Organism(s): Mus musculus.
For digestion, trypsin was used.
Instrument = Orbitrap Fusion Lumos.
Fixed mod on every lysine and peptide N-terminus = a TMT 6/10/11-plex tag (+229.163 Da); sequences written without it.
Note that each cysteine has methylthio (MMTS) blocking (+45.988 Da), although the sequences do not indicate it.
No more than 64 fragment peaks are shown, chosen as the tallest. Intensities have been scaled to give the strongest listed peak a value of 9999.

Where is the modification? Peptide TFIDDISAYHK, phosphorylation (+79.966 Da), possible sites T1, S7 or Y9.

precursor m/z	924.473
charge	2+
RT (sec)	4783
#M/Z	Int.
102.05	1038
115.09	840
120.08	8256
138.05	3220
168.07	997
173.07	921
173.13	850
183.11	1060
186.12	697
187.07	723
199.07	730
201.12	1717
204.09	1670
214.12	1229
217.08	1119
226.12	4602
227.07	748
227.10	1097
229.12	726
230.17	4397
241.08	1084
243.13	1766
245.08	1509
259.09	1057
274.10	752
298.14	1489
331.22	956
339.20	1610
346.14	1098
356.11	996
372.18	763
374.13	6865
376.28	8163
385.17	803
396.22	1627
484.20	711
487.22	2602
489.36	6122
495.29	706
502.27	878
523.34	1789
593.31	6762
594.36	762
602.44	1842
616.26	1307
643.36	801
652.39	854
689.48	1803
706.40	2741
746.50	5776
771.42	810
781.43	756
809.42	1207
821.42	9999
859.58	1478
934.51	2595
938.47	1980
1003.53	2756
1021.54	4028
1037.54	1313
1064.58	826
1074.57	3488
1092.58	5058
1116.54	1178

The modified residue is Y9: TFIDDISAY[+79.9663]HK. The fragment evidence, b7 at 1021.54 and b8 at 1092.58, agrees with Y9 but not with S7. Looking at b5 at 821.42, b7 at 1021.54 and b8 at 1092.58, the match is with Y9, not with T1.

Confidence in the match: 0.90
Alternative assignments: TFDIDISAY[+79.9663]HK (confidence 0.05)
Annotated peaks for the leading candidate:
| m/z | ion |
|---|---|
| 376.28 | y1 |
| 331.22 | b1 |
| 706.40 | b4 |
| 821.42 | b5 |
| 934.51 | b6 |
| 1021.54 | b7 |
| 1092.58 | b8 |
| 1003.53 | b7-H2O |
| 1074.57 | b8-H2O |
| 1064.58 | a8 |
| 120.08 | imm(F) |
| 230.17 | cleaved tag |